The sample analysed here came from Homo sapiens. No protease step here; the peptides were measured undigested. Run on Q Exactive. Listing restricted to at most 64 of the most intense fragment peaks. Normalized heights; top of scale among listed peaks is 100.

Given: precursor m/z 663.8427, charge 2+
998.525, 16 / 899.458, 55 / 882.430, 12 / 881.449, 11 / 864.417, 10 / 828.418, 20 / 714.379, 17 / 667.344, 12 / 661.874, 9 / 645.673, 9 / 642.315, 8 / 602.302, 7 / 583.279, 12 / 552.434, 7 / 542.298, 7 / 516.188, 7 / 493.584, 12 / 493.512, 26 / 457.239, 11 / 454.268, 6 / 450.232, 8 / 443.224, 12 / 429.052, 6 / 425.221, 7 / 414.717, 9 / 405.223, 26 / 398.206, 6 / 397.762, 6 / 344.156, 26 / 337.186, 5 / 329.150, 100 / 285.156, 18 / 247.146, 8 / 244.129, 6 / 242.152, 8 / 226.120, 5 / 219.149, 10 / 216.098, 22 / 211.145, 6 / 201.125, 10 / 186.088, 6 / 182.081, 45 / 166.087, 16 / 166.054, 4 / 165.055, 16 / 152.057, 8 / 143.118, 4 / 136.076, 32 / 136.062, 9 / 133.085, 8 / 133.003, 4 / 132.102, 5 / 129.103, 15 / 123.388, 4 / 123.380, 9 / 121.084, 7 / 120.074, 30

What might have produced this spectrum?
SQQLSGINAVFY
Reliability: 99%

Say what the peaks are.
{"329.150": "y2", "899.458": "b9", "182.081": "y1", "136.076": "immonium Y", "344.156": "b3", "216.098": "b2", "828.418": "b8", "285.156": "GIN internal", "714.379": "b7", "998.525": "b10", "882.430": "b9-NH3", "583.279": "b6-H2O", "881.449": "b9-H2O", "457.239": "b4", "219.149": "VF-CO internal", "201.125": "LS internal", "242.152": "QL internal", "247.146": "VF internal", "186.088": "NA internal"}

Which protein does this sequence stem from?
Solute carrier family 2, facilitated glucose transporter member 4 (SLC2A4, P14672), residues 297 to 308; the same sequence is also encoded elsewhere (other genes: 3).

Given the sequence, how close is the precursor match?
theoretical_mz=663.8381; error=+7.0 ppm.